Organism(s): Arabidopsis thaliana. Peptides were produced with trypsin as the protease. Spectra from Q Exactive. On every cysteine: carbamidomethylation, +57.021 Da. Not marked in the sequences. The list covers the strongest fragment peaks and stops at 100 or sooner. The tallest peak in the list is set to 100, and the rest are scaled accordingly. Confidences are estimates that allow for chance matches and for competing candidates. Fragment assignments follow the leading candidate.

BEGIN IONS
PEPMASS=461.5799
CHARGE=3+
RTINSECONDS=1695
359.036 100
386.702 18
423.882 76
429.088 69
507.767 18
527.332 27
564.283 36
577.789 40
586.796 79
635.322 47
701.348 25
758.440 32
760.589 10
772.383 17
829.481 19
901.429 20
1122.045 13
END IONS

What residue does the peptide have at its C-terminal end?
R, arginine.

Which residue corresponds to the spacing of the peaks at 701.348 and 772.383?
With a residue mass of 71.037, alanine (A) matches the gap of 71.035.

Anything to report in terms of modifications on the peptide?
No, none to report.

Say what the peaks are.
- y5, 564.283
- y6, 701.348
- y7, 772.383
- y7 2+, 386.702
- y8, 901.429
- y9 2+, 507.767
- y11 2+, 586.796
- y12 2+, 635.322
- y12 3+, 423.882
- y11-H2O 2+, 577.789

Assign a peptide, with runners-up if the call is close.
IPGTLEAHANGFR, very high